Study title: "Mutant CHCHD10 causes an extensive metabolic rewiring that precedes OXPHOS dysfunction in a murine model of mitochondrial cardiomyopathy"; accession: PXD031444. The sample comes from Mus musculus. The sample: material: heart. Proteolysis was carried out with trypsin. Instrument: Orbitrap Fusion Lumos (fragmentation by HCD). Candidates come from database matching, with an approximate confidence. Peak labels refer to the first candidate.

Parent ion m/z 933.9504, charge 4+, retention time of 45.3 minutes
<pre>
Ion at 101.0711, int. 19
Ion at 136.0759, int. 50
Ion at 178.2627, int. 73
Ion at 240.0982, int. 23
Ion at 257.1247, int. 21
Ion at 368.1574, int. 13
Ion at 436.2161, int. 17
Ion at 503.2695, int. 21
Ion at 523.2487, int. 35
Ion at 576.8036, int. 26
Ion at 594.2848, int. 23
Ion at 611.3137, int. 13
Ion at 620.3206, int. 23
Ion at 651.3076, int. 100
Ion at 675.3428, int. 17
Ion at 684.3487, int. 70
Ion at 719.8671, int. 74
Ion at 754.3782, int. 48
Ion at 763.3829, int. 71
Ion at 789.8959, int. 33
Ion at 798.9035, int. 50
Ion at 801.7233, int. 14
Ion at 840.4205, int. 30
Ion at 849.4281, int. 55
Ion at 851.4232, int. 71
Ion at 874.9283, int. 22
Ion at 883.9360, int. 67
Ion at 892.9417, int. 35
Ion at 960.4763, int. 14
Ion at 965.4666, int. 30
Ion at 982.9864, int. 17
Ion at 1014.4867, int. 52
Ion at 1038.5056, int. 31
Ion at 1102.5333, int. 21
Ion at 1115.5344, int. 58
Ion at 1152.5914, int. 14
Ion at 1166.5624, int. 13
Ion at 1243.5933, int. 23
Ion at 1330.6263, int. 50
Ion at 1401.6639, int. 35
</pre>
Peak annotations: 436.2161 = y4, 523.2487 = y5, 594.2848 = y6, 651.3076 = y7, 851.4232 = y9, 1014.4867 = y10, 1115.5344 = y11, 1243.5933 = y12, 1330.6263 = y13, 1401.6639 = y14, 503.2695 = b6++, 1152.5914 = b7, 576.8036 = b7++, 620.3206 = b8++, 684.3487 = b9++, 719.8671 = b10++, 763.3829 = b11++, 798.9035 = b12++, 849.4281 = b13++, 892.9417 = b14++, 1038.5056 = b16++, 1102.5333 = b17++, 1166.5624 = b18++, 611.3137 = b8-H2O++, 675.3428 = b9-H2O++, 754.3782 = b11-H2O++, 789.8959 = b12-H2O++, 840.4205 = b13-H2O++, 883.9360 = b14-H2O++, 965.4666 = b15-H2O++, 257.1247 = internal-QQ, 101.0711 = Imm-Q, 136.0759 = Imm-Y
Putative peptide: [TMTpro]-RQESEAFSQASATSYQQQASQTYSLGASSSSR
Confidence: 0.99
Next best: none
Modified residues: a TMTpro tag on the N-terminus; Calculated monoisotopic mass: 3731.7584 Da; Error: +3.8 ppm; Bond coverage: 21 of 31; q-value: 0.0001; Taxon: Mus musculus; Measured neutral mass: 3731.772 Da